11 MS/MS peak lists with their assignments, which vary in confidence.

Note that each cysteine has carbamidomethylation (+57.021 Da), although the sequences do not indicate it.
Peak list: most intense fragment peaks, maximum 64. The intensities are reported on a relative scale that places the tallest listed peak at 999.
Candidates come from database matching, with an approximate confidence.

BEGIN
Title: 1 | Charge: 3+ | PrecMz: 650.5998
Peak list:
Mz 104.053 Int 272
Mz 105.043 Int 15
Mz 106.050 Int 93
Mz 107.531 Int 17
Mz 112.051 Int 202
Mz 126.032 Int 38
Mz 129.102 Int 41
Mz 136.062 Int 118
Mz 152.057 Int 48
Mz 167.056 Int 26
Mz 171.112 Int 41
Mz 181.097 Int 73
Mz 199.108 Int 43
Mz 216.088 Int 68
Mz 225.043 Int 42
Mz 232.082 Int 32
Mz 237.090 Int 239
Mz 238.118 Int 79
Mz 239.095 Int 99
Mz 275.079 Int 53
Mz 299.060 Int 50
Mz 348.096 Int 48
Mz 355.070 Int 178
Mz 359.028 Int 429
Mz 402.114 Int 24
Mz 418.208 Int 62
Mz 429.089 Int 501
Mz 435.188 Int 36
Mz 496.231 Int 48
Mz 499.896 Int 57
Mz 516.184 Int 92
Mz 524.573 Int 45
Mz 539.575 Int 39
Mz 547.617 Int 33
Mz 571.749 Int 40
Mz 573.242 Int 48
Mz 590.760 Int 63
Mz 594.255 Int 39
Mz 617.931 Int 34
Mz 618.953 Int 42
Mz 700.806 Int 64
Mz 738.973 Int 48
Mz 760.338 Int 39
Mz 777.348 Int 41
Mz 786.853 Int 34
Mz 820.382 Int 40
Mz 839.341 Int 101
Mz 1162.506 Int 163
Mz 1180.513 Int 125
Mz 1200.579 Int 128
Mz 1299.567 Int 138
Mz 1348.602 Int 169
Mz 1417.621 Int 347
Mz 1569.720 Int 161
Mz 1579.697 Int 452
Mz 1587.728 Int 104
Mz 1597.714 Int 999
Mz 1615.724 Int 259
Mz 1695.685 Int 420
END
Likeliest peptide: EHKQEWNNNPAS[Phospho]PTMS (90%)
Chemical formula: C78H117N24O31PS | Matched intensity: 30% | Protein match: Phosphoinositide phospholipase C (A0A913YHB3) | Position in protein: 810-825 | Precursor neutral mass: 1948.778 Da
Peak labels:
104.053	imm(M)
106.050	y1
237.090	y2
435.188	y4
590.760	b9^2
1162.506	b9-H2O
1180.513	b9
1348.602	b11
1417.621	b12-H3PO4
1615.724	b14-H3PO4
1695.685	b14-H2O

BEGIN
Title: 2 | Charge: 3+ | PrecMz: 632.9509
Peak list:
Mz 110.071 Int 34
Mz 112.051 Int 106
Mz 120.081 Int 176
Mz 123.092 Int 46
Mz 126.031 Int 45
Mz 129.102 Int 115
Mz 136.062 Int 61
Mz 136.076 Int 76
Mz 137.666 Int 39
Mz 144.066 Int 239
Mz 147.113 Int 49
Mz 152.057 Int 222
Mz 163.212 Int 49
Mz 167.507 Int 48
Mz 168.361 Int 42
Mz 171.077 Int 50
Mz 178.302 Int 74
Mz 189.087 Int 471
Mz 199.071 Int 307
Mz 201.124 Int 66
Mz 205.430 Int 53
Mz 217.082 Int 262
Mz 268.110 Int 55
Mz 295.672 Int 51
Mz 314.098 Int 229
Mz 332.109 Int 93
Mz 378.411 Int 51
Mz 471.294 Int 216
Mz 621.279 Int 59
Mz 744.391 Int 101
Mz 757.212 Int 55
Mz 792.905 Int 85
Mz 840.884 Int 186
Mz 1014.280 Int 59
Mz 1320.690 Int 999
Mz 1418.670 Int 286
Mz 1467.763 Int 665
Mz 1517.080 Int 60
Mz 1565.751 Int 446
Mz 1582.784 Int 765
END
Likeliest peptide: DTDFGSS[Phospho]LHLEGSPQVK (40%) or DTDFGS[Phospho]SLHLEGSPQVK (35%) or DTDFGSSLHLEGS[Phospho]PQVK (15%)
These differ only in where the modification sits.
Protein match: Pleckstrin homology domain-containing family M member 2 (A0A913X0Y7) | Position in protein: 398-414 | Precursor neutral mass: 1895.831 Da
Peak labels for the first candidate:
110.071	imm(H)
120.081	imm(F)
129.102	y1-H2O
147.113	y1
189.087	a2
199.071	b2-H2O
217.082	b2
314.098	b3-H2O
332.109	b3
471.294	y4
621.279	b12-H3PO4^2
744.391	y7
840.884	y15^2
1320.690	y13-H3PO4
1418.670	y13
1467.763	y14-H3PO4
1565.751	y14
1582.784	y15-H3PO4

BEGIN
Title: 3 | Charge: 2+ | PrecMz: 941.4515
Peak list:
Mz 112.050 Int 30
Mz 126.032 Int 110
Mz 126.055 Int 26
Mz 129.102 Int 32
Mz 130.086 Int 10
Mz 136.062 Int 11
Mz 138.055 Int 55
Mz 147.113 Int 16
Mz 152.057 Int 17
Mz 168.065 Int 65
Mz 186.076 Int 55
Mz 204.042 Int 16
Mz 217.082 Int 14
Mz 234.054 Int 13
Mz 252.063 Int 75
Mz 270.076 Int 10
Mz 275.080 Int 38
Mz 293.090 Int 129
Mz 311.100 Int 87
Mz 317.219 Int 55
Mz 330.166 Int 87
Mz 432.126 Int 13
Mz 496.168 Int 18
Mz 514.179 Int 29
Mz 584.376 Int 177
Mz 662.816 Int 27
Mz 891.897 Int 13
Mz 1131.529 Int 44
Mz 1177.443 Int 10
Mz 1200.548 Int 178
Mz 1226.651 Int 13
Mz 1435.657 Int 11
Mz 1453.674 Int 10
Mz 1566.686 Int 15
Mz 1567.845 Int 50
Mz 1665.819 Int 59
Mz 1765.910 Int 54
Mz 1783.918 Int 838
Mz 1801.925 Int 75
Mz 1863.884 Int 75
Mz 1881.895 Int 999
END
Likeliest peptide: TDLVESSGARDS[Phospho]PGLGLK (90%)
Chemical formula: C75H129N22O32P | Matched intensity: 49% | Protein match: Protein FAM76B (A0A913WXP3) | Position in protein: 180-197 | Precursor neutral mass: 1880.888 Da
Peak labels:
129.102	y1-H2O
130.086	y1-NH3
147.113	y1
217.082	b2
317.219	y3
330.166	b3
584.376	y6
662.816	y13^2
1131.529	b11
1200.548	b12-H3PO4
1226.651	y13-H3PO4
1435.657	y14-H2O
1453.674	y14
1567.845	y16-H3PO4
1665.819	y16
1881.895	prec

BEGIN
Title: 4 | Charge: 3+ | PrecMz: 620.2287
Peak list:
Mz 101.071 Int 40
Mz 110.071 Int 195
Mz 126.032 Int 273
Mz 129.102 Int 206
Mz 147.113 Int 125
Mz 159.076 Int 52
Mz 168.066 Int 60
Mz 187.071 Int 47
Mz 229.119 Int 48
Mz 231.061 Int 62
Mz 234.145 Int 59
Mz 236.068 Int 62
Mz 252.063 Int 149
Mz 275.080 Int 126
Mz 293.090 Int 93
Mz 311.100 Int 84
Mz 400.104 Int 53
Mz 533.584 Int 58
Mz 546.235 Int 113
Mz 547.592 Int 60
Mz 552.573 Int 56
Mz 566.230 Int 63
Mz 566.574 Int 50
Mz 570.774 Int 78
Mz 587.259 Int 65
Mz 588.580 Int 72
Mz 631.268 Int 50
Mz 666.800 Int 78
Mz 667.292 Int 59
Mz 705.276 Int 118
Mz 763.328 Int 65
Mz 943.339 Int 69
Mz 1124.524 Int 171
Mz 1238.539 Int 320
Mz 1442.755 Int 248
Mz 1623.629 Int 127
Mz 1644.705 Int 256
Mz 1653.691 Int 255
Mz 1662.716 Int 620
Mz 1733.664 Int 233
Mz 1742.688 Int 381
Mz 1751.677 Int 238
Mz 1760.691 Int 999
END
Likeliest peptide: HPM[Oxidation]ADHLSDAES[Phospho]T[Phospho]GSK (35%) or HPM[Oxidation]ADHLS[Phospho]DAES[Phospho]TGSK (30%) or HPM[Oxidation]ADHLS[Phospho]DAEST[Phospho]GSK (10%) or HPM[Oxidation]ADHLSDAES[Phospho]TGS[Phospho]K (10%)
These differ only in where the modification sits.
Precursor neutral mass: 1857.664 Da
Peak labels for the first candidate:
110.071	imm(H)
129.102	y1-H2O
147.113	y1
234.145	y2
546.235	b10^2
705.276	b6
943.339	y9-H3PO4
1623.629	y15-H3PO4

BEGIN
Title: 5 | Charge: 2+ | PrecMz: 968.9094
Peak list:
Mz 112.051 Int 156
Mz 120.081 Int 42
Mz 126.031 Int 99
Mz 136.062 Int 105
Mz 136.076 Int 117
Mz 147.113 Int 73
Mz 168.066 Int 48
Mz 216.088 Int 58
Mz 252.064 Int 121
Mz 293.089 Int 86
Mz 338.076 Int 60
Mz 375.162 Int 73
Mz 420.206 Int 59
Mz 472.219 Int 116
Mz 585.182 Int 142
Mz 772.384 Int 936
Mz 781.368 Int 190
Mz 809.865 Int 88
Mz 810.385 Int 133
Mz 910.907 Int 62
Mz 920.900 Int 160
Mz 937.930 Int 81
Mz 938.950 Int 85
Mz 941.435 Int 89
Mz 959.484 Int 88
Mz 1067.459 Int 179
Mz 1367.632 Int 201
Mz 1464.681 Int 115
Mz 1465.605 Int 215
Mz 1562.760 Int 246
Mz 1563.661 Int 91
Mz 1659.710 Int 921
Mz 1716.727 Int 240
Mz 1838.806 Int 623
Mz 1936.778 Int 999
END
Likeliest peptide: YGGPPPGWEGS[Phospho]PPGTGSEK (99%)
Chemical formula: C83H118N21O31P | Matched intensity: 48% | Protein match: RRM domain-containing protein (A0A913Y457) | Position in protein: 132-150 | Precursor neutral mass: 1935.804 Da
Peak labels:
136.076	imm(Y)
147.113	y1
375.162	b4
420.206	y4
472.219	b5
772.384	y8
781.368	y16-H3PO4^2
1067.459	b11-H3PO4
1367.632	y14-H3PO4
1464.681	y15-H3PO4
1465.605	y14
1659.710	y16
1716.727	y17

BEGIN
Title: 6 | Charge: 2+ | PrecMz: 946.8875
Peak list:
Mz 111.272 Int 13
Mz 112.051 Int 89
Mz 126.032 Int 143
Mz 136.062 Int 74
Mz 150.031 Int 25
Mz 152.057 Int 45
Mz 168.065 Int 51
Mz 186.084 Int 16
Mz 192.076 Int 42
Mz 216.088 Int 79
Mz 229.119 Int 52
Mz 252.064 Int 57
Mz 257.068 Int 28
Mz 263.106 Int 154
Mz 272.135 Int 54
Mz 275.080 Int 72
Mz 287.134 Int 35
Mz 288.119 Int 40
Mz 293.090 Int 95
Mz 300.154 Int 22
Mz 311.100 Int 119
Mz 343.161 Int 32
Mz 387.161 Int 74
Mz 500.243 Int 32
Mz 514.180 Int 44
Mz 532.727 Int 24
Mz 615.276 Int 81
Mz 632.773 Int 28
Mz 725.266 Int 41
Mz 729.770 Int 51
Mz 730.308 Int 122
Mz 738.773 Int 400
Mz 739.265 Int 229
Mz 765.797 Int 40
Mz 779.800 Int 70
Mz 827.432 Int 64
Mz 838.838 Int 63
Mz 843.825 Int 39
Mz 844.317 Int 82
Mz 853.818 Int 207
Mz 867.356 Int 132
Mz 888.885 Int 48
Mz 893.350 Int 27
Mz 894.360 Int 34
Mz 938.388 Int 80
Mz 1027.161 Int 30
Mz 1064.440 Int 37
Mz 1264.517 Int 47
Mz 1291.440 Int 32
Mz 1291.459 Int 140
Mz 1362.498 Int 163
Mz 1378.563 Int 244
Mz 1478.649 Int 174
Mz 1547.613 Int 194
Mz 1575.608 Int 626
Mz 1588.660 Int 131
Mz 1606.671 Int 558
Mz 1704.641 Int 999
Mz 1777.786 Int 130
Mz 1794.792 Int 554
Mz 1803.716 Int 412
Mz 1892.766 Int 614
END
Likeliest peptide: RDDLDDHS[Phospho]QEANVEVA (99%)
Chemical formula: C72H114N23O35P | Matched intensity: 66% | Protein match: Uncharacterized protein (A0A913XN03) | Position in protein: 146-161 | Precursor neutral mass: 1891.760 Da
Peak labels:
186.084	int. AN
229.119	int. DL
272.135	b2
300.154	y3-H2O
343.161	int. NVE
387.161	b3
500.243	b4
532.727	b9-H3PO4^2
615.276	b5
729.770	b12-H2O^2
730.308	b6
738.773	b12^2
739.265	b12^2 iso1
779.800	b13-NH3^2
843.825	b14-H2O^2
844.317	b14-NH3^2
867.356	b7
893.350	b15-H2O^2
1064.440	b9-H3PO4
1264.517	b11-H3PO4
1291.459	b10
1362.498	b11
1378.563	b12-H3PO4
1547.613	a13
1575.608	b13
1606.671	b14-H3PO4
1704.641	b14
1803.716	b15
1892.766	prec

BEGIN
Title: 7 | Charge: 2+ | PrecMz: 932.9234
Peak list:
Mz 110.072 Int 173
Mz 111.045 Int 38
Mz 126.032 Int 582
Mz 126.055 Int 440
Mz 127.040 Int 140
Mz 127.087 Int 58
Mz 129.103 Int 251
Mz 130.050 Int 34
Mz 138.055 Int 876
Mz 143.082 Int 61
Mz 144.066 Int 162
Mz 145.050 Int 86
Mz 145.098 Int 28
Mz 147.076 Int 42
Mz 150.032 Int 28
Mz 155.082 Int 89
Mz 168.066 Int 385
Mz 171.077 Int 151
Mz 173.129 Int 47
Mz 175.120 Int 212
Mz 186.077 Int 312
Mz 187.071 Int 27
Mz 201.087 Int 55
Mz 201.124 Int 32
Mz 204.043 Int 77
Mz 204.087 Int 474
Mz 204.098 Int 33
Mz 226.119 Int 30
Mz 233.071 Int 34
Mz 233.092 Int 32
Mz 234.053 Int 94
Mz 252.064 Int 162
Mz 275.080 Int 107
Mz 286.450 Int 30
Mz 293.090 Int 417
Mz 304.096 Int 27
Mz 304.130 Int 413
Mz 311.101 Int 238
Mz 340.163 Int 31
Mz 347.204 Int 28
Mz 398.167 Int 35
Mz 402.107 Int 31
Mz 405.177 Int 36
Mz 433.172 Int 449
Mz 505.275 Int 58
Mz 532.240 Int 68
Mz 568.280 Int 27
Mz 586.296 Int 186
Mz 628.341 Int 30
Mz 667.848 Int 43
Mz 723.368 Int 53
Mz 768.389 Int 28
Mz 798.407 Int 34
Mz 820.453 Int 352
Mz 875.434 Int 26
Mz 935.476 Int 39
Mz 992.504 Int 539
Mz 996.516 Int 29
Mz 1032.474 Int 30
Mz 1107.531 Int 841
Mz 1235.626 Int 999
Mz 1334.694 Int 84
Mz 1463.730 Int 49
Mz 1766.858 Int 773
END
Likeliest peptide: S[Phospho]YAEVKDGDTTISATAR (99%)
Chemical formula: C74H122N21O33P | Matched intensity: 38% | Protein match: phosphoinositide 5-phosphatase (A0A913XHJ9) | Position in protein: 1332-1348 | Precursor neutral mass: 1863.832 Da
Peak labels:
175.120	y1
233.092	b2-H3PO4
304.130	b3-H3PO4
347.204	y3
402.107	b3
433.172	b4-H3PO4
505.275	y5
532.240	b5-H3PO4
667.848	y13^2
723.368	y14-H2O^2
820.453	y8
935.476	y9
992.504	y10
1107.531	y11
1235.626	y12
1334.694	y13
1463.730	y14

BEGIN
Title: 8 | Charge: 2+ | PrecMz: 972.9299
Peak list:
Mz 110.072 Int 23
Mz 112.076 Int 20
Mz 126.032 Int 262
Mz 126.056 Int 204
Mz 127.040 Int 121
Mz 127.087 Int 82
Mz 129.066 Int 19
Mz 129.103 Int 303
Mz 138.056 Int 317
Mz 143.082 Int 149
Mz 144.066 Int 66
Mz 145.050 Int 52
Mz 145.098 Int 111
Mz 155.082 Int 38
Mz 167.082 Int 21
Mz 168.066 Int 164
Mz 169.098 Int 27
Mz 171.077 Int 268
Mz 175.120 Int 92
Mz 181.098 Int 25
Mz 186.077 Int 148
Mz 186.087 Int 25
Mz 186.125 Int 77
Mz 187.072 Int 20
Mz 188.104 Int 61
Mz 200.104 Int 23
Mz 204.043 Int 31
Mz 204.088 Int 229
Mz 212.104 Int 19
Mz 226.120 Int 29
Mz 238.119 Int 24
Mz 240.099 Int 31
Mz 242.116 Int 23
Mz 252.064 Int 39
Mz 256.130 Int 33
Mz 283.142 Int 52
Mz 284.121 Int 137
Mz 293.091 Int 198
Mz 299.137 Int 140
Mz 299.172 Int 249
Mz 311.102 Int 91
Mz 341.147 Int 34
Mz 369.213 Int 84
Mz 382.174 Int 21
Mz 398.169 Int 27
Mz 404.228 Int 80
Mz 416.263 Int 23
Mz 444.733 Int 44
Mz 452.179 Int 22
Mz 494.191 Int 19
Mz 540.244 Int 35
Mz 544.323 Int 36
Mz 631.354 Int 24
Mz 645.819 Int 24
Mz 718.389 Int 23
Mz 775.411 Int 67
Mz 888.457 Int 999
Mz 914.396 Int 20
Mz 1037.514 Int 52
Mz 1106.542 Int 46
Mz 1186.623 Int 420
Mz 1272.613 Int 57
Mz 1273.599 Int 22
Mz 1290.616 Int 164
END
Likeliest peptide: AQNSGVPSS[Phospho]PNHAVDTGAR (80%) or AQNSGVPS[Phospho]SPNHAVDTGAR (10%)
These differ only in where the modification sits.
Protein match: Ankyrin repeat domain-containing protein 17 (A0A913YRZ2) | Position in protein: 132-150 | Precursor neutral mass: 1943.845 Da
Peak labels for the first candidate:
110.072	imm(H)
175.120	y1
200.104	b2
404.228	y4
540.244	b6-NH3
645.819	y13-H3PO4^2
888.457	y18-H3PO4^2
1037.514	y10
1106.542	y11-H3PO4
1290.616	y13-H3PO4

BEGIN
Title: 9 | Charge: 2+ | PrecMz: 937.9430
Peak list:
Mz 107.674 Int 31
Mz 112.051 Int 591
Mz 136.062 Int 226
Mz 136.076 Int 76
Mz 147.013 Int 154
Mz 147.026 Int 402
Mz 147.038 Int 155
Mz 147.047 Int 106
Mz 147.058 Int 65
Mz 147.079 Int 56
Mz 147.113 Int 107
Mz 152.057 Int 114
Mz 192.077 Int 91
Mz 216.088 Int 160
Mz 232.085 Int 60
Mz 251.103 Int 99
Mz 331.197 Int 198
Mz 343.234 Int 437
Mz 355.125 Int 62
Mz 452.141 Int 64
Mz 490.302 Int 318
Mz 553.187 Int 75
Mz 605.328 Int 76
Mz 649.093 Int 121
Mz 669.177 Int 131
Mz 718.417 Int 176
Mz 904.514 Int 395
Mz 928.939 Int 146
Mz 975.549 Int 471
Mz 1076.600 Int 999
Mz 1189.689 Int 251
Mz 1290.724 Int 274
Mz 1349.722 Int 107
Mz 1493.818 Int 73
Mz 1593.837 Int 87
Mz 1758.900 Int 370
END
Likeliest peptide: QSS[Phospho]SDTLTASVLDFPVK (45%) or QSSS[Phospho]DTLTASVLDFPVK (35%) or QS[Phospho]SSDTLTASVLDFPVK (20%)
These differ only in where the modification sits.
Protein match: Anion exchange protein (A0A913WRL6) | Position in protein: 556-572 | Precursor neutral mass: 1873.871 Da
Peak labels for the first candidate:
147.113	y1
343.234	y3
490.302	y4
605.328	y5
669.177	b6-NH3
718.417	y6
904.514	y8
928.939	prec-H2O^2
975.549	y9
1076.600	y10
1189.689	y11
1290.724	y12

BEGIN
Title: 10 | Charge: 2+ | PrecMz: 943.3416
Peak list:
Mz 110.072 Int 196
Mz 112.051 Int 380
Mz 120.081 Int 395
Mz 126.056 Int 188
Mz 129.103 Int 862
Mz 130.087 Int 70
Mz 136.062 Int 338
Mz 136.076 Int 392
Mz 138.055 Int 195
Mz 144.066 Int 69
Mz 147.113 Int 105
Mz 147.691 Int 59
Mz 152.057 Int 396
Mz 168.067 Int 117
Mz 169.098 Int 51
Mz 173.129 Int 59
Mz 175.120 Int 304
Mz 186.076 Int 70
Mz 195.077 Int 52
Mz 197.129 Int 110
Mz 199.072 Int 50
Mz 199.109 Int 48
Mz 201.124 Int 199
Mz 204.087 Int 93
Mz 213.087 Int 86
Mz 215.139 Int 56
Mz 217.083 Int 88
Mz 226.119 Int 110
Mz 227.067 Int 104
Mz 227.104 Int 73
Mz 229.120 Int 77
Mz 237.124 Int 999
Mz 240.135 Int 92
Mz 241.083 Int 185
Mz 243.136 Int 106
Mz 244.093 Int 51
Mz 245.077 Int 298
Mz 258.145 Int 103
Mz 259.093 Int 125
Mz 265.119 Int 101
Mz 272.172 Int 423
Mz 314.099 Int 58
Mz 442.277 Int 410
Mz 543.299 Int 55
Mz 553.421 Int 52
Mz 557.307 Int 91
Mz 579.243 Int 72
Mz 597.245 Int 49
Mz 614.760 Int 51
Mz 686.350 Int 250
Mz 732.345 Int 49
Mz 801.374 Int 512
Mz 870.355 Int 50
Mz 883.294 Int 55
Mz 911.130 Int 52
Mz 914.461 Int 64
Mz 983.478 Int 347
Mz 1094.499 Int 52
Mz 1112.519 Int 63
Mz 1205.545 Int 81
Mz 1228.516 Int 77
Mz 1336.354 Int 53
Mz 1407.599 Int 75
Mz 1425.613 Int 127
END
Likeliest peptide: TYES[Phospho]DES[Phospho]LDEDGLPR (90%) or T[Phospho]YESDES[Phospho]LDEDGLPR (5%)
These differ only in where the modification sits.
Chemical formula: C71H110N18O38P2 | Matched intensity: 38% | Protein match: ATP-dependent helicase ATRX (A0A913YCQ0) | Position in protein: 178-192 | Precursor neutral mass: 1884.669 Da
Peak labels for the first candidate:
136.076	imm(Y)
175.120	y1
237.124	a2
265.119	b2
272.172	y2
442.277	y4
557.307	y5
597.245	y10-NH3^2
686.350	y6
801.374	y7
914.461	y8
983.478	y9-H3PO4
1112.519	y10-H3PO4

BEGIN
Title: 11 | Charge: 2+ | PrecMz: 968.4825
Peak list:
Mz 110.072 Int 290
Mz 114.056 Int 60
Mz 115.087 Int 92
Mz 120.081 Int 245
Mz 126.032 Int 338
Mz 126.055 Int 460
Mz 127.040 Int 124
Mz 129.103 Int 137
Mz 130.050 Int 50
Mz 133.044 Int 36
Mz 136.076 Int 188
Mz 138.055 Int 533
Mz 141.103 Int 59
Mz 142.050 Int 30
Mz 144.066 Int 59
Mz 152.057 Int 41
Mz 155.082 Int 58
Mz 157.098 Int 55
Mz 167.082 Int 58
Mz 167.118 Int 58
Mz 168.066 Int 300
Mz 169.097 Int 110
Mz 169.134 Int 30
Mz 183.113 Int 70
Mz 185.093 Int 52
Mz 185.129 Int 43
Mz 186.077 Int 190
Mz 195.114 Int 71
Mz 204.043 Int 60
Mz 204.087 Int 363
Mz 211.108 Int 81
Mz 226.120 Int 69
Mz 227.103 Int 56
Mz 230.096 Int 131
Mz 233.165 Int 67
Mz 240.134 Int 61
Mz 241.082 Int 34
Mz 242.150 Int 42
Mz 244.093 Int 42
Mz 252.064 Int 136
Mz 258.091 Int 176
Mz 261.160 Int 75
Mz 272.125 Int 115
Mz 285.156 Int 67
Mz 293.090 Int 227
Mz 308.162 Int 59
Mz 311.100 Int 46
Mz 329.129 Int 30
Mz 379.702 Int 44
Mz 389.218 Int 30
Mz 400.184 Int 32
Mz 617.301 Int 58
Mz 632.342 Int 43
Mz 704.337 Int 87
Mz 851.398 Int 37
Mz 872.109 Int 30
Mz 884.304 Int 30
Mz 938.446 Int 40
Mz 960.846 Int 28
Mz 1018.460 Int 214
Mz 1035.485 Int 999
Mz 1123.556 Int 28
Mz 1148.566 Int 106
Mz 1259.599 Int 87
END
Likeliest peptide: FLQDGVQIPSFSGNNNAK (90%)
Chemical formula: C85H130N24O28 | Matched intensity: 31% | Precursor neutral mass: 1934.950 Da
Peak labels:
120.081	imm(F)
129.103	y1-H2O
233.165	a2
261.160	b2
272.125	int. DGV
285.156	int. GVQ
389.218	b3
400.184	int. QDGV
617.301	y6
704.337	y7
851.398	y8
938.446	y9
1018.460	y10-NH3
1035.485	y10
1148.566	y11
1259.599	y12-NH3

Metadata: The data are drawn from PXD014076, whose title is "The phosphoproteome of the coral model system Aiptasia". Sample organism: Exaiptasia diaphana. Phosphoproteomics of the sea anemone Aiptasia comparing aposymbiotic (symbiont-free) and symbiotic anemones. Urea lysis, FASP trypsin/Lys-C digestion, high pH reversed-phase fractionation, TiO2 phosphopeptide enrichment, nanoLC on C18 with Q Exactive HF (DDA) or Orbitrap Fusion Lumos (DIA). Proteins were cut into peptides with trypsin. Note that fragments of known charge are reported as if singly charged.